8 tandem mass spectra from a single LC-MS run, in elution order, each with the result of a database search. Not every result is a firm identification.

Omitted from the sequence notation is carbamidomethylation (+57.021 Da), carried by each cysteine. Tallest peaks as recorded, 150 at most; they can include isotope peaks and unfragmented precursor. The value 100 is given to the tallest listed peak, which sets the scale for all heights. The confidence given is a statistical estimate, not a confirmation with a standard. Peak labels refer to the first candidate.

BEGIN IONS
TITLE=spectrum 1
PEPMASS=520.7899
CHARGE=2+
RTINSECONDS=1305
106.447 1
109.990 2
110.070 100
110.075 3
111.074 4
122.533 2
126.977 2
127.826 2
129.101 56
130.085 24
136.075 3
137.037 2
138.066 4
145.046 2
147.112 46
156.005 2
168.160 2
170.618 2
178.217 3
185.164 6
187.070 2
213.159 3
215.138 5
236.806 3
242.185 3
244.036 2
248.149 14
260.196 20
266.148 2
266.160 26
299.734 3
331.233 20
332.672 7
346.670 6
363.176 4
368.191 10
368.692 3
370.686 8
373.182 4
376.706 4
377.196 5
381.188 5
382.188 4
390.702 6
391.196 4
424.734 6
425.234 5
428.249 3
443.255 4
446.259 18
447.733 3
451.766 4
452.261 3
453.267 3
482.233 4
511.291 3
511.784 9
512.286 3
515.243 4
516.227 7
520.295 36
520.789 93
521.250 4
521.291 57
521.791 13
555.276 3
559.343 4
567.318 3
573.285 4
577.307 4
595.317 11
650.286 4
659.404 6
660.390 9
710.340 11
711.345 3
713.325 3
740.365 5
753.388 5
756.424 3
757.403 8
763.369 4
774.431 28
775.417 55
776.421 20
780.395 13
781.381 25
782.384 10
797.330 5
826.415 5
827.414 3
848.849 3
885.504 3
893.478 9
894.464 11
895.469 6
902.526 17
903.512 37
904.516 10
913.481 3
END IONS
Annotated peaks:
- 147.11: y1
- 260.20: y2
- 331.23: y3
- 446.26: y4
- 559.34: y5
- 660.39: y6
- 775.42: y7
- 903.51: y8
- 452.26: y8++
- 266.16: b2
- 381.19: b3
- 482.23: b4
- 595.32: b5
- 710.34: b6
- 781.38: b7
- 391.20: b7++
- 894.46: b8
- 447.73: b8++
- 129.10: y1-H2O
- 130.09: y1-NH3
- 242.19: y2-H2O
- 428.25: y4-H2O
- 757.40: y7-H2O
- 885.50: y8-H2O
- 443.26: y8-H2O++
- 248.15: b2-H2O
- 363.18: b3-H2O
- 577.31: b5-H2O
- 346.67: b6-H2O++
- 763.37: b7-H2O
- 753.39: a7
- 511.78: precursor-H2O++
- 520.79: precursor++
- 187.07: N[+0.9840]A internal
- 215.14: TL internal
- 110.07: Imm-H
- 111.07: Imm-H isotope
- 512.29: precursor-H2O++ isotope
- 521.29: precursor++ isotope
- 521.79: precursor++ 2nd isotope
- 711.35: b6 isotope
- 776.42: y7 isotope
- 782.38: b7 isotope
- 895.47: b8 isotope
- 904.52: y8 isotope
Matches:
1) HKDTLN[+0.9840]ALK: 99%
Elemental formula: C45H77N13O15 | Error: -0.9 ppm | Cleavages seen: 8 of 8 | Organism: Flavobacterium johnsoniae

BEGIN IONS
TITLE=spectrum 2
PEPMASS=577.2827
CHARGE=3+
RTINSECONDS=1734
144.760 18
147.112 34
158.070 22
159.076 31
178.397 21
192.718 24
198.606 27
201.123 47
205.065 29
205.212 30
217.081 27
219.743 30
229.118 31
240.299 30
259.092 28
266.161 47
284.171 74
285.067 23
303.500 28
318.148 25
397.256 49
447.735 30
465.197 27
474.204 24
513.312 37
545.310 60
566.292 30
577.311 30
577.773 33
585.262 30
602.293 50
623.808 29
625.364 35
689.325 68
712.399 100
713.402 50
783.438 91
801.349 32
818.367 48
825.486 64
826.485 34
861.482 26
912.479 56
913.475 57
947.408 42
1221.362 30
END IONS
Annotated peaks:
- 147.11: y1
- 284.17: y2
- 397.26: y3
- 625.36: y5
- 712.40: y6
- 783.44: y7
- 912.48: y8
- 602.29: b5
- 689.33: b6
- 818.37: b7
- 947.41: b8
- 474.20: b8++
- 266.16: y2-H2O
- 447.74: y8-H2O++
- 585.26: b5-NH3
- 801.35: b7-NH3
- 159.08: AS internal
- 201.12: EV-CO internal
- 217.08: SE internal
- 229.12: EV internal
- 259.09: EE internal
- 713.40: y6 isotope
- 913.48: y8 isotope
Matches:
1) [+26.0157]-KEGFNSEEASEVIHK: 75%

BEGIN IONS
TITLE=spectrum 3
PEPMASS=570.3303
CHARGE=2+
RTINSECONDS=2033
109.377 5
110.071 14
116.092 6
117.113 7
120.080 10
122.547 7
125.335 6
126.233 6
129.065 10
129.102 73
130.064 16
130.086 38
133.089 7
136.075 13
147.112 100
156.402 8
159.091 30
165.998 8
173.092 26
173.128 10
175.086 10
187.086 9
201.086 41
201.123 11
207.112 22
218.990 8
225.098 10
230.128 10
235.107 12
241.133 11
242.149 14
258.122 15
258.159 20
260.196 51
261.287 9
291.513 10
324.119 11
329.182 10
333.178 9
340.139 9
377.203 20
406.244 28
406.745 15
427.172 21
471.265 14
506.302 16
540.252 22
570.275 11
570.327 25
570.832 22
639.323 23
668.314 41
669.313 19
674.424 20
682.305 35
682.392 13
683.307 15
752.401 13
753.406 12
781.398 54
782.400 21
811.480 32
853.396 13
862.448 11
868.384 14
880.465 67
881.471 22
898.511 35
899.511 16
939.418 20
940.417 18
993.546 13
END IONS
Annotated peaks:
- 147.11: y1
- 260.20: y2
- 674.42: y5
- 811.48: y6
- 406.24: y6++
- 898.51: y7
- 506.30: y8++
- 129.07: b2
- 242.15: b3
- 329.18: b4
- 668.31: b6
- 781.40: b7
- 880.47: b8
- 993.55: b9
- 129.10: y1-H2O
- 130.09: y1-NH3
- 862.45: b8-H2O
- 753.41: a7
- 570.33: precursor++
- 173.13: LS-CO internal
- 201.12: LS internal
- 225.10: SH internal
- 340.14: HW[+15.9949] internal
- 427.17: SHW[+15.9949] internal
- 540.25: LSHW[+15.9949] internal
- 110.07: Imm-H
- 159.09: Imm-W
- 406.75: y6++ isotope
- 570.83: precursor++ isotope
- 669.31: b6 isotope
- 782.40: b7 isotope
- 881.47: b8 isotope
- 899.51: y7 isotope
Matches:
1) GALSHW[+15.9949]IVIK: 75%

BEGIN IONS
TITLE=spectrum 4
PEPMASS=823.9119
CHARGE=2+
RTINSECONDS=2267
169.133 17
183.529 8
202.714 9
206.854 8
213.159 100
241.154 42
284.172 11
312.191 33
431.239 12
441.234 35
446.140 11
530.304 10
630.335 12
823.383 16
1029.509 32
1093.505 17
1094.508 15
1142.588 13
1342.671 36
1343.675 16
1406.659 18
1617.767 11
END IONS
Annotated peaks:
- 284.17: y2
- 431.24: y3
- 630.34: y5
- 1093.51: y9
- 1406.66: y12
- 241.15: b2
- 312.19: b3
- 441.23: b4
- 1029.51: y9-CH4SO
- 1142.59: y10-CH4SO
- 1342.67: y12-CH4SO
- 213.16: a2
- 1094.51: y9 isotope
- 1343.68: y12-CH4SO isotope
Matches:
1) [+26.0157]-TIAELSQTM[+15.9949]AQFHK: 80%

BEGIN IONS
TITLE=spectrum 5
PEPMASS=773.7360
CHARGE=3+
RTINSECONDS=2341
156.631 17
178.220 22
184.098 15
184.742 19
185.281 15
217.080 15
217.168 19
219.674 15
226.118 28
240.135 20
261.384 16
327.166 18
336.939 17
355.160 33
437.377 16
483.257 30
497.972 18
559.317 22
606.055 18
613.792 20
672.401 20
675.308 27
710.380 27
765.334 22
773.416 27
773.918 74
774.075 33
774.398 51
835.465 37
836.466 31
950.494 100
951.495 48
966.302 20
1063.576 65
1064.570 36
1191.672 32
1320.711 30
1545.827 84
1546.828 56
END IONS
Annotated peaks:
- 559.32: y5
- 672.40: y6
- 835.47: y7
- 950.49: y8
- 1063.58: y9
- 1191.67: y10
- 1320.71: y11
- 1545.83: y13
- 675.31: b6
- 327.17: b3-CH4SO
- 710.38: b7-CH4SO
- 226.12: PQ internal
- 355.16: PQE internal
- 483.26: PQEK internal
- 836.47: y7 isotope
- 951.50: y8 isotope
- 1064.57: y9 isotope
- 1546.83: y13 isotope
Matches:
1) KM[+15.9949]N[+0.9840]GQVVPQEKIDYILEAAR: 85%
Elemental formula: C101H167N27O33S | Error: -3.4 ppm | Cleavages seen: 9 of 19 | Organism: Flavobacterium johnsoniae

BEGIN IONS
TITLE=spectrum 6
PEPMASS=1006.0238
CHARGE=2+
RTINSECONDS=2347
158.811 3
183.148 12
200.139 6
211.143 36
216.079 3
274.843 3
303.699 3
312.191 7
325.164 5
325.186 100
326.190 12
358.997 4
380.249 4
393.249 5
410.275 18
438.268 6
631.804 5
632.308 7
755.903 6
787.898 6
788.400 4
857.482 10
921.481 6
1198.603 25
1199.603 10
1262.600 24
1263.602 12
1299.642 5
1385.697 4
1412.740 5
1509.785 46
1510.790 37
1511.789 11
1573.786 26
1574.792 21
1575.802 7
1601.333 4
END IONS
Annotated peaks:
- 921.48: y7
- 1262.60: y10
- 631.80: y10++
- 1573.79: y13
- 211.14: b2
- 325.19: b3
- 438.27: b4
- 857.48: y7-CH4SO
- 1198.60: y10-CH4SO
- 1299.64: y11-CH4SO
- 1412.74: y12-CH4SO
- 1509.79: y13-CH4SO
- 183.15: a2
- 410.28: a4
- 312.19: PLT internal
- 326.19: b3 isotope
- 632.31: y10++ isotope
- 1199.60: y10-CH4SO isotope
- 1263.60: y10 isotope
- 1510.79: y13-CH4SO isotope
- 1511.79: y13-CH4SO 2nd isotope
- 1574.79: y13 isotope
- 1575.80: y13 2nd isotope
Matches:
1) [+26.0157]-LANIPLTPEDKEM[+15.9949]QLTR: 35%

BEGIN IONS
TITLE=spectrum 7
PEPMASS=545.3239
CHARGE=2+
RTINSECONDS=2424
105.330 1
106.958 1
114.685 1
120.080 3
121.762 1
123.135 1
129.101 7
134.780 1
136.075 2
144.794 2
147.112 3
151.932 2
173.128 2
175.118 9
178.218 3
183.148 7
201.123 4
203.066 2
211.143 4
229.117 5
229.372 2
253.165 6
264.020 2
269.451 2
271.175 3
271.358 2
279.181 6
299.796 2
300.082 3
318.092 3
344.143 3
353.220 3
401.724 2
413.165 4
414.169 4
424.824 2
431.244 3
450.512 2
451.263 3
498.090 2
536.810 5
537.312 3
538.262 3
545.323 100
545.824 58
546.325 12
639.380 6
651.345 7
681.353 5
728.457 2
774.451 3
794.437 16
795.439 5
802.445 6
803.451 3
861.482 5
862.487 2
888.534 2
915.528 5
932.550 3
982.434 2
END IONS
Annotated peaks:
- 175.12: y1
- 451.26: y3
- 681.35: y5
- 794.44: y6
- 639.38: b5
- 802.45: b6
- 401.72: b6++
- 915.53: b7
- 271.18: y2-NH3
- 279.18: b2-NH3
- 774.45: a6
- 536.81: precursor-NH3++
- 545.32: precursor++
- 136.08: Imm-Y
- 537.31: precursor-NH3++ isotope
- 545.82: precursor++ isotope
- 546.33: precursor++ 2nd isotope
- 795.44: y6 isotope
- 803.45: b6 isotope
Matches:
1) [+26.0157]-IRITEYIR: 75%

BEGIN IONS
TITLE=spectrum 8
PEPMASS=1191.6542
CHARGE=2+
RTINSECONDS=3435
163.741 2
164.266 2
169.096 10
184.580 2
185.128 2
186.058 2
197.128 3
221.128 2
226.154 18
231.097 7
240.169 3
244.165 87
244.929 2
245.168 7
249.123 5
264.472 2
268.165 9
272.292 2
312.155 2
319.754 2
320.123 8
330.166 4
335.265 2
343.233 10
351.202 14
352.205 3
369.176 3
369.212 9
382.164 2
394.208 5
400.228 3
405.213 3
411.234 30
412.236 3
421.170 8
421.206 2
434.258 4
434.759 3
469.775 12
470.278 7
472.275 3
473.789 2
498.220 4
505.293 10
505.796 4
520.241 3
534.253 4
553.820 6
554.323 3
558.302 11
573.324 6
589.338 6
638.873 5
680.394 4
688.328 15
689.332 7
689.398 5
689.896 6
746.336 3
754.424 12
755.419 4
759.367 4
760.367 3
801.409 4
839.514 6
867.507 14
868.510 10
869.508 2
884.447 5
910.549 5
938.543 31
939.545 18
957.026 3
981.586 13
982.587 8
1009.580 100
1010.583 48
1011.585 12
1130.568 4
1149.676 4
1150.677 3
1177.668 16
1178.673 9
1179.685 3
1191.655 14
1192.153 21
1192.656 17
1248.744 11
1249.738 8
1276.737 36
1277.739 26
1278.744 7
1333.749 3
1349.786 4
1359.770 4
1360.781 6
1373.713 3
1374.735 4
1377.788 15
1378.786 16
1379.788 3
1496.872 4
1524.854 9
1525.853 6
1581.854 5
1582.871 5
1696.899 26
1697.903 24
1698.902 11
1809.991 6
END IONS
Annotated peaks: none made
Matches: unassigned

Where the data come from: The sample is from Flavobacterium johnsoniae UW101. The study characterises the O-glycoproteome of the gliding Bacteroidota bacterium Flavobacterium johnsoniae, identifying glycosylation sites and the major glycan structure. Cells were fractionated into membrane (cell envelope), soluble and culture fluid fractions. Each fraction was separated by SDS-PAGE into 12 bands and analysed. The sample: strain: UW101; extract: SDS-PAGE gel bands, trypsin digest. Proteolysis: trypsin. The peptides were measured on Orbitrap Fusion Lumos.